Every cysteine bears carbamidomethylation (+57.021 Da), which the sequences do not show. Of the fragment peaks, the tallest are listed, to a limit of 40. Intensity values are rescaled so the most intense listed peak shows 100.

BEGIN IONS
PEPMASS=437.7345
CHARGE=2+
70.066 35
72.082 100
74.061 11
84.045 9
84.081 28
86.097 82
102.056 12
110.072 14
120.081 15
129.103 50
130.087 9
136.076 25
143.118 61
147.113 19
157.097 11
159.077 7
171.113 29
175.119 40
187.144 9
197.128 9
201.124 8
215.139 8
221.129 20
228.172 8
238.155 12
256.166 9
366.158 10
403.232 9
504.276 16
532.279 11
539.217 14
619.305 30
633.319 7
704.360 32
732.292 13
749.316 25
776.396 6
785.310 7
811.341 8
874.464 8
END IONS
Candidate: AVAETLDR (prob. 99%)
Calculated monoisotopic mass: 873.4556 Da | Precursor mass error: -1.3 ppm | Intensity explained: 53% | Bonds covered: 5 of 7 | Protein: AB hydrolase-1 domain-containing protein (SMACR_04114, A0A8S8ZHP4) | Measured neutral mass: 873.454 Da | Order not shown by the fragments: A1-V2, L6-D7
Fragment assignments: 72.08 (imm. V), 74.06 (imm. T), 84.05 (imm. E-H2O), 86.10 (imm. L/I), 102.06 (imm. E), 143.12 (a2), 171.11 (b2), 175.12 (y1), 187.14 (internal TL-CO), 197.13 (internal TL-H2O), 215.14 (internal TL), 403.23 (y3), 504.28 (y4), 633.32 (y5), 704.36 (y6), 874.46 (parent)

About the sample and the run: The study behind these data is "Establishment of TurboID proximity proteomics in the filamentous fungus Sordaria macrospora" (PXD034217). Sample source (organism): Sordaria macrospora. The sample: material: mycelium; medium: Sordaria Westergaard's medium with 50 nM biotin and 40 mg/L arginine; time: 4 days growth; treatment: biotin boost 10 µM, 30 min; extract: biotin affinity purification (Strep-Tactin). The peptides come from proteins digested with trypsin. Instrument = Q Exactive HF. The software merged each recognised isotope cluster into one peak at charge 1.